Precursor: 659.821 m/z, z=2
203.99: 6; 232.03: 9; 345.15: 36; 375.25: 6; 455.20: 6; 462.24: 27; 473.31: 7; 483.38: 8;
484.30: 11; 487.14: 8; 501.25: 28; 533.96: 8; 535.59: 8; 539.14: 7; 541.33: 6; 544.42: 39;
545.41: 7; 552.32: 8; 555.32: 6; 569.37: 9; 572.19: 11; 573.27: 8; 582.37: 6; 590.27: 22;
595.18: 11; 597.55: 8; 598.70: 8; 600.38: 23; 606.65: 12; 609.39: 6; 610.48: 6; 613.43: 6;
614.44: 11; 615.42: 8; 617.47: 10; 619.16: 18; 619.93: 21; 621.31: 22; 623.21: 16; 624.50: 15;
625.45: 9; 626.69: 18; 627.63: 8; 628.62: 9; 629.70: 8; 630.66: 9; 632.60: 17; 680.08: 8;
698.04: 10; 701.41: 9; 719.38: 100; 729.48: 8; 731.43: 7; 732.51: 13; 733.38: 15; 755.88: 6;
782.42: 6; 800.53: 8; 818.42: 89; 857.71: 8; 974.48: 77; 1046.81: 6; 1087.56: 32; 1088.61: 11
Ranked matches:
* C[+57.0215]AIK[+27.9949]VEQSAER: fairly confident
Modified residues: carbamidomethylation on C1 and formylation on K4; Cleavages seen: 7 of 10; Neutral mass: 1317.627 Da; Order not fixed by the main ion series: C1-A2, A9-R11
Fragment annotation:
| m/z | ion |
|---|---|
| 203.99 | a2 |
| 232.03 | b2 |
| 345.15 | b3 |
| 375.25 | y3 |
| 462.24 | y4 |
| 473.31 | a4 |
| 483.38 | b4-H2O |
| 484.30 | b4-NH3 |
| 501.25 | b4 |
| 544.42 | y9++ |
| 582.37 | b5-H2O |
| 590.27 | y5 |
| 600.38 | b5 |
| 701.41 | a6 or y6-H2O |
| 719.38 | y6 |
| 729.48 | b6 |
| 818.42 | y7 |
| 974.48 | y8 |
| 1087.56 | y9 |
| 1088.61 | y9 13C |

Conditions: Organisms in this study: Mus musculus and Rattus norvegicus. Conditions of this sample: method: Orbitrap Elite, nanoLC-MS/MS, CID top-10, positive; genotype: wild type; treatment: affinity purification with anti-GluA1-4 antibody mix. Digestion: trypsin. The fragmentation method was CID. The fragment scans are low resolution (about ±0.5 m/z).